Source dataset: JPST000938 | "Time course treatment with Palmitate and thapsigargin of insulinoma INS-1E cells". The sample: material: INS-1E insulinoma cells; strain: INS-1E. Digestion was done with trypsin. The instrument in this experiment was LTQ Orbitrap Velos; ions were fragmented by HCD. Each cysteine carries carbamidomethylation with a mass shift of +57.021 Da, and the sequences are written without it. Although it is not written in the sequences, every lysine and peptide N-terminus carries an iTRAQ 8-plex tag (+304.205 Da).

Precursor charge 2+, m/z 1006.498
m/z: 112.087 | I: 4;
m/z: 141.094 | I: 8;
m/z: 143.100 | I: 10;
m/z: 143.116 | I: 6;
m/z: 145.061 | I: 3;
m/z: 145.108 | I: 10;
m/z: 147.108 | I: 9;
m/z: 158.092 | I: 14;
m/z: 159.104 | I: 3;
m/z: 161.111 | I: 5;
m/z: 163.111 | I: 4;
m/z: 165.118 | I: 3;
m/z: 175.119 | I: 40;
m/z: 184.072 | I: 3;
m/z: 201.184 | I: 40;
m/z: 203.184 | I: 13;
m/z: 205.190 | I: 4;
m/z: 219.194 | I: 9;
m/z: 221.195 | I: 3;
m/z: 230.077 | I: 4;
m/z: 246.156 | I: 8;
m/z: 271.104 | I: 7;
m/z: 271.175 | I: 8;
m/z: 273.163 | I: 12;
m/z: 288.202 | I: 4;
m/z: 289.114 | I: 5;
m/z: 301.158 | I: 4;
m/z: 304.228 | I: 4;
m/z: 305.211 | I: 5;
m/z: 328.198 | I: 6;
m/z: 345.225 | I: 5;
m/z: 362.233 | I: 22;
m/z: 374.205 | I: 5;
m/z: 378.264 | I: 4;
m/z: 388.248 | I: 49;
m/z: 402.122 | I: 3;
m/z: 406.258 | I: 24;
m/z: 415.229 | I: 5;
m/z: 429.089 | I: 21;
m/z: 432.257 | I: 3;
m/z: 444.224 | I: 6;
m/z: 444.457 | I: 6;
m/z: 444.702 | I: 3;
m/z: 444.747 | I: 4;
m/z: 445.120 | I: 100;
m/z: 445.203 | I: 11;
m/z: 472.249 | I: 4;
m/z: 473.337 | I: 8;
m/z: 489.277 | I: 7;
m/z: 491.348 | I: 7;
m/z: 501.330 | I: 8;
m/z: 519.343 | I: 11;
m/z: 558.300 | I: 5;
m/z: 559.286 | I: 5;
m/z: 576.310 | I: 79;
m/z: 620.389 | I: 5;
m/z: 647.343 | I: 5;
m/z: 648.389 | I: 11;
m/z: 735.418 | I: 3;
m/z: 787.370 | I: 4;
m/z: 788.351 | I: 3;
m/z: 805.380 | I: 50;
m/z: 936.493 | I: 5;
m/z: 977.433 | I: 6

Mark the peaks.
y1 +R 175.12
y2 +L 288.20
y3 +G 345.23
y4 +S 432.26
y5 +G 489.28
y6 +S 576.31
y9 +GGD 805.38
y11 +GD 977.43
b1 +T 406.26
b2 +L 519.34
b3 +E 648.39
b4 +S 735.42
b7 +GSG 936.49
y1-NH3 158.09
y2-NH3 271.18
y3-NH3 328.20
y4-NH3 415.23
y5-NH3 472.25
y6-H2O 558.30
y6-NH3 559.29
y9-H2O 787.37
y9-NH3 788.35
b2-H2O 501.33
a1 378.26
a2 491.35
a3 620.39
internal SG 145.06
internal GDG 230.08
internal SGSG 289.11
immonium R-NH3 112.09
cleaved tag 305.21

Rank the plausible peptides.
TLESGSGVGDGGDSGSGLR [very strong]

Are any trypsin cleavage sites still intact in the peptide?
Missed cleavages: none.

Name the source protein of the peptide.
55 kDa erythrocyte membrane protein (Mpp1, Q6F6B2, Rattus norvegicus), residues 2 to 20.